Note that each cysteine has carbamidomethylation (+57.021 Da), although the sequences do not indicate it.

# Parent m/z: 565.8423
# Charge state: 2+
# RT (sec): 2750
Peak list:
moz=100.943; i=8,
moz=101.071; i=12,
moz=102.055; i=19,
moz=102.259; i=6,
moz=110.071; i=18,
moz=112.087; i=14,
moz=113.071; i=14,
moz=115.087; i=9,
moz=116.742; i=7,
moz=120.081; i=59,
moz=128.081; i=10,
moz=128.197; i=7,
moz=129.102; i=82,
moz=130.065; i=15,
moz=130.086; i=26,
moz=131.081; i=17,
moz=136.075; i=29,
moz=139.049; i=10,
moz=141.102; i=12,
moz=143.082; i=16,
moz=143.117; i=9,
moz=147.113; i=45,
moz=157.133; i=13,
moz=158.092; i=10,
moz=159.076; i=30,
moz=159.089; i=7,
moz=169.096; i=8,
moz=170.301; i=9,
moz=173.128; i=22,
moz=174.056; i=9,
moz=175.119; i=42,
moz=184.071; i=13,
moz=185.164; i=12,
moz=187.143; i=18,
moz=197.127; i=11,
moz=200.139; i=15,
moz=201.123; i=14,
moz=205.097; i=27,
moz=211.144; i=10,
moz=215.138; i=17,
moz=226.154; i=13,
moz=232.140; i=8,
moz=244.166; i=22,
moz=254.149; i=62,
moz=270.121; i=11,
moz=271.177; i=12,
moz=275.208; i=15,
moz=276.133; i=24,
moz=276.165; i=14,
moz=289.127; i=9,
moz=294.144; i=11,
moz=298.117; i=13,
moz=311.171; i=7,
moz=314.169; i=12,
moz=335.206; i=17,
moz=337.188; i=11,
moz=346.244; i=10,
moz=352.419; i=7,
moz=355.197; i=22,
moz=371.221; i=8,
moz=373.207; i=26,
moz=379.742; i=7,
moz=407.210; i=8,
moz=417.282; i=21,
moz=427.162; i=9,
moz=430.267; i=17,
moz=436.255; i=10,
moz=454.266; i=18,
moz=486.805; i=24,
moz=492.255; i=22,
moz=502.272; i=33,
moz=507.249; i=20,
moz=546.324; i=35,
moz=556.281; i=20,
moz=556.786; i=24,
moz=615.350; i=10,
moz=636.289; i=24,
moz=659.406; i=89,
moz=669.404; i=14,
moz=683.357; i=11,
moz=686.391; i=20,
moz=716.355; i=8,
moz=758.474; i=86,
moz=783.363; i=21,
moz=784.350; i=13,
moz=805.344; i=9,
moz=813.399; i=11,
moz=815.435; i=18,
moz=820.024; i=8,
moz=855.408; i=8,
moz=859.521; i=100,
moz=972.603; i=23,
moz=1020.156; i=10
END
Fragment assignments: 147.11 is y1, 275.21 is y2, 346.24 is y3, 417.28 is y4, 546.32 is y5, 659.41 is y6, 758.47 is y7, 379.74 is y7^2+, 859.52 is y8, 430.27 is y8^2+, 972.60 is y9, 486.81 is y9^2+, 159.08 is b2, 373.21 is b4, 129.10 is y1-H2O, 130.09 is y1-NH3, 254.15 is b3-H2O, 355.20 is b4-H2O, 454.27 is b5-H2O, 131.08 is a2, 244.17 is a3, 271.18 is internal-AAK, 314.17 is internal-LEA, 102.06 is immonium E
Top candidate: GTLTVLEAAKK (prob. 99%)
Elemental formula: C50H91N13O16 | Calculated mass: 1129.6707 Da | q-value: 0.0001 | Species: Marchantia polymorpha

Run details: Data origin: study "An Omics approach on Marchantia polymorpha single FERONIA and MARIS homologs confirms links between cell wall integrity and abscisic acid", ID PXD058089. Organism(s): Marchantia polymorpha. Sample conditions: run type: fraction series; material: thallus with rhizoids; pooled conditions: Tak-1, Tak-2, Mpfer-1, Mpmri-1; extract: strong cation exchange fractionation; fraction: SCX fraction 8. The protease here was trypsin. Peptides were fragmented with HCD and the spectra were recorded on Q Exactive Plus.